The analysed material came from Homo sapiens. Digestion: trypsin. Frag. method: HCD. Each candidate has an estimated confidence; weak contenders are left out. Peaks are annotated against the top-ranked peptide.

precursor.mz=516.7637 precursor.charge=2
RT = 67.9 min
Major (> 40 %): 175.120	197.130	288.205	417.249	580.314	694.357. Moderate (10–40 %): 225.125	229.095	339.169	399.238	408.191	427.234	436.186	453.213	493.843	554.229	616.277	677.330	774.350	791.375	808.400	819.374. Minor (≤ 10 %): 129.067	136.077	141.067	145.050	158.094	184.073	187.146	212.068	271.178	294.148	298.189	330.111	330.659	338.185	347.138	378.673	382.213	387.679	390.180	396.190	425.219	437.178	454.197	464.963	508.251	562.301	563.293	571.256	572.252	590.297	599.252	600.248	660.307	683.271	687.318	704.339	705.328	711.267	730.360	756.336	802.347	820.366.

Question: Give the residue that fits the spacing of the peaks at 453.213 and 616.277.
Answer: The gap amounts to 163.064; the matching residue is tyrosine (Y) at residue mass 163.063.

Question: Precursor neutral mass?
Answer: The neutral mass is 1031.513 Da, from (m/z − 1.00728) × 2.

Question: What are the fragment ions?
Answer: 175.12 [y1]; 288.21 [y2]; 417.25 [y3]; 580.31 [y4]; 694.36 [y5]; 808.40 [y6]; 225.13 [b2]; 339.17 [b3]; 453.21 [b4]; 616.28 [b5]; 158.09 [y1-NH3]; 271.18 [y2-NH3]; 399.24 [y3-H2O]; 562.30 [y4-H2O]; 677.33 [y5-NH3]; 791.38 [y6-NH3]; 396.19 [y6-NH3++]; 436.19 [b4-NH3]; 599.25 [b5-NH3]; 197.13 [a2]; 425.22 [a4]; 508.25 [prec-NH3++]; 229.10 [internal NN]; 136.08 [imm(Y)]

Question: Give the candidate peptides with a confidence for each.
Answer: (pyro)-QLNNYEIR
How sure: very strong, 99%

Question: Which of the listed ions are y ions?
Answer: y1, y2, y3, y4, y5 and y6.

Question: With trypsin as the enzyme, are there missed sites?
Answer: None were missed.

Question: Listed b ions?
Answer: b2, b3, b4 and b5.

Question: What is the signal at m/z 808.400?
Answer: The ion observed at m/z 808.400 is y6. It represents the last 6 residues (NNYEIR), charge 1+.